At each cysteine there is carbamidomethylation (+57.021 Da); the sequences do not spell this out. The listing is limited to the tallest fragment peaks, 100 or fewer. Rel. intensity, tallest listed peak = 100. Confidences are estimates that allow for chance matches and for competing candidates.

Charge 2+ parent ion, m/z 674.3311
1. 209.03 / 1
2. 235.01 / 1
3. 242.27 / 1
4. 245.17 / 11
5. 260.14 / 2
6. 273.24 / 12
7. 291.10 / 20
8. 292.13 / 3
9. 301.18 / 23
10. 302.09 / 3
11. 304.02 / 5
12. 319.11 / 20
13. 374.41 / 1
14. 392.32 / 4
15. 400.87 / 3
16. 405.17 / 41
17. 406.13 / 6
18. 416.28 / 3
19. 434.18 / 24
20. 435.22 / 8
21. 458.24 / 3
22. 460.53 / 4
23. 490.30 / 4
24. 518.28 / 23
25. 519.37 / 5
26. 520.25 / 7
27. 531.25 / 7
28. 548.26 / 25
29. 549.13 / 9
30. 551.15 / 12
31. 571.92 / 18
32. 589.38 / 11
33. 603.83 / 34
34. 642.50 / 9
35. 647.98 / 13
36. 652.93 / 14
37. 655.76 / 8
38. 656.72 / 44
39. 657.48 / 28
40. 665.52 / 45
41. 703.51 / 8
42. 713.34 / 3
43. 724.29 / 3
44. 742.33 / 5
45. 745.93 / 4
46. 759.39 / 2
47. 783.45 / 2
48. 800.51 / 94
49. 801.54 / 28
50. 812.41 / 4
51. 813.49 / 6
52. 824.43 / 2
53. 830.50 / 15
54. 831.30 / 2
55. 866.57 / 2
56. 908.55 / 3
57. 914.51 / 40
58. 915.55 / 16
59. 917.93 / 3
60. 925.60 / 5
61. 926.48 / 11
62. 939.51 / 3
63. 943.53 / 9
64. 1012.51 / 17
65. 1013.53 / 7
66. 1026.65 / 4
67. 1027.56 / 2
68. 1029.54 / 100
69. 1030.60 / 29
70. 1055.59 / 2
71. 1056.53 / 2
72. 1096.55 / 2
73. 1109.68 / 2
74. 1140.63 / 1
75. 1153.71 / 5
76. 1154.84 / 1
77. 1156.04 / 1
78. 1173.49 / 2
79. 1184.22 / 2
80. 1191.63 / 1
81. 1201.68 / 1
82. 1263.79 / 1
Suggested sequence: [Acetyl]-YLDNPNALTER, probability 55%; another sequence or form, probability 45%
Peak annotations:
  405.17 y3
  518.28 y4
  589.38 y5
  703.51 y6
  800.51 y7
  400.87 y7^2+
  914.51 y8
  1029.54 y9
  571.92 y10^2+
  319.11 b2
  434.18 b3
  548.26 b4
  759.39 b6
  830.50 b7
  943.53 b8
  783.45 y7-NH3
  1012.51 y9-NH3
  301.18 b2-H2O
  416.28 b3-H2O
  531.25 b4-NH3
  742.33 b6-NH3
  812.41 b7-H2O
  813.49 b7-NH3
  925.60 b8-H2O
  926.48 b8-NH3
  1026.65 b9-H2O
  291.10 a2
  520.25 a4
  665.52 precursor-H2O^2+
  435.22 b3 13C
  519.37 y4 13C
  549.13 b4 13C
  801.54 y7 13C
  831.30 b7 13C
  915.55 y8 13C
  1013.53 y9-NH3 13C
  1030.60 y9 13C

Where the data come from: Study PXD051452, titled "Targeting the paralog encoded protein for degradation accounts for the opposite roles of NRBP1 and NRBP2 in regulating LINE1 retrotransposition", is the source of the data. The sample is from Homo sapiens. The study asks how the paralogous pseudokinases NRBP1 and NRBP2 regulate LINE1 retrotransposition. Endogenous NRBP1/2 was immunoprecipitated from MCF-7 cells with an antibody recognising both proteins and compared with a normal rabbit IgG control, in three replicates, to define the interactome. Experimental condition: strain: MCF-7; material: cells; extract: immunoprecipitate, in-gel trypsin digest. The protease here was trypsin. The fragment scans are low resolution (about ±0.5 m/z).